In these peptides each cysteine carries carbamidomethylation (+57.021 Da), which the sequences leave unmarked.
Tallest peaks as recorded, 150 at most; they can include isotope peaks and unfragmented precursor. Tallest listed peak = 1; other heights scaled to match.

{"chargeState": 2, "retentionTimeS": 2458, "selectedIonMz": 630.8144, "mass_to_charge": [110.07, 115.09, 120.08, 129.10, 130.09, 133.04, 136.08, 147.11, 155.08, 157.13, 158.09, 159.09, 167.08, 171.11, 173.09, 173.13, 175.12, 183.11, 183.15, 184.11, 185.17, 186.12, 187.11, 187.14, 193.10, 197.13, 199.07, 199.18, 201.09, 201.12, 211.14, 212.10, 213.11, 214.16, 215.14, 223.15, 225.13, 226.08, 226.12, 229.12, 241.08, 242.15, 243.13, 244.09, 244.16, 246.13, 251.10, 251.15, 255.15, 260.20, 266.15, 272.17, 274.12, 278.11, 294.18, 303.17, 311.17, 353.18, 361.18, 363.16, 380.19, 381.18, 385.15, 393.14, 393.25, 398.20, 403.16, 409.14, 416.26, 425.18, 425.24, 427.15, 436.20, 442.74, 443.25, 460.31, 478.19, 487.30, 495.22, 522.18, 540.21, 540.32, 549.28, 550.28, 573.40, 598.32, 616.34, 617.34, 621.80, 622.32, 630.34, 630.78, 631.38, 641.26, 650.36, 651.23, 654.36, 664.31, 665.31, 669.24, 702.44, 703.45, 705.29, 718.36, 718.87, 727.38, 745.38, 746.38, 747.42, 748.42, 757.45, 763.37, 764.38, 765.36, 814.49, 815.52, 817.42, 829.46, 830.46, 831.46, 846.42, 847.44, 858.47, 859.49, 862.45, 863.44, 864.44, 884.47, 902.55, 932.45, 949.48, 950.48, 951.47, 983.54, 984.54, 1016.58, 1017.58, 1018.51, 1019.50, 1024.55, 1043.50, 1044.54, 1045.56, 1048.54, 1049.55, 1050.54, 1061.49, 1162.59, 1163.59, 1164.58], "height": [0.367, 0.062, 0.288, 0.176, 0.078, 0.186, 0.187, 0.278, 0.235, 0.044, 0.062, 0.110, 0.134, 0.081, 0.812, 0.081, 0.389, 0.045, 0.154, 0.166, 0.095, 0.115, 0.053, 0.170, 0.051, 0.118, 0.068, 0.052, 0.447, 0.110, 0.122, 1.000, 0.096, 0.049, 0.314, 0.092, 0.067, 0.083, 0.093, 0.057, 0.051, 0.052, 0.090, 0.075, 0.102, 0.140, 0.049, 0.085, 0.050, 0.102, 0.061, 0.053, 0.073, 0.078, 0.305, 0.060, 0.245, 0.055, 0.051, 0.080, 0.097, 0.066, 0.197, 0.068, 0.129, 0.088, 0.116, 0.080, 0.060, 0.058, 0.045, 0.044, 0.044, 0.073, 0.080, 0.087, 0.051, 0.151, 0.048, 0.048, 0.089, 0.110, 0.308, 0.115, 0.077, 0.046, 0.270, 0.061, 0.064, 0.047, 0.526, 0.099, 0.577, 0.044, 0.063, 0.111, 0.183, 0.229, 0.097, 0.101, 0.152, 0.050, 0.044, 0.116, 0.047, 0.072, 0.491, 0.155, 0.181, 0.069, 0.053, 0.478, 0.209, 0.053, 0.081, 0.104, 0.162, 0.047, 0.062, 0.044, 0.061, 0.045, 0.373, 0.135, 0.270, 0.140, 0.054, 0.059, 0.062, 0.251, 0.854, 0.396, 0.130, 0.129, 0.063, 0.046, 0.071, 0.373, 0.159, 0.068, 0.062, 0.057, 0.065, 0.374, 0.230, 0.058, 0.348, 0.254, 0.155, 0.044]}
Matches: {"ELCLEEALQR": "99%"}
Mods: only the fixed ones | Chemical formula: C52H89N15O19S | Error: -3.0 ppm | Protein: Ethylmalonyl-CoA decarboxylase (ECHDC1, Q2HJD5) | Position in protein: 271-280 | Observed mass: 1259.614 Da
Peak identities:
| m/z | ion |
|---|---|
| 133.04 | imm(C(cam)) |
| 158.09 | y1-NH3+ |
| 175.12 | y1+ |
| 215.14 | a2+ |
| 225.13 | b2-H2O+ |
| 243.13 | b2+ |
| 303.17 | y2+ |
| 385.15 | b3-H2O+ |
| 403.16 | b3+ |
| 416.26 | y3+ |
| 487.30 | y4+ |
| 616.34 | y5+ |
| 617.34 | y5+ M+1 |
| 727.38 | y6-H2O+ |
| 745.38 | y6+ |
| 746.38 | y6+ M+1 |
| 858.47 | y7+ |
| 1018.51 | y8+ |
| 1019.50 | y8+ M+1 |
Probable second peptide in the scan: AEEDYNFVFK [z=2] - y1+ 147.11, b2+ 201.09, y2+ 294.18, y3+ 393.25, y4+ 540.32, y5+ 654.36, y6+ 817.42, y7+ 932.45, y8+ 1061.49

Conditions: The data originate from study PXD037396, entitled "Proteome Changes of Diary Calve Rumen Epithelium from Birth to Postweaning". The analysed material came from Bos taurus. The sample: strain: Holstein; material: rumen epithelium. The sample was digested using trypsin. Acquired on Q Exactive HF with HCD.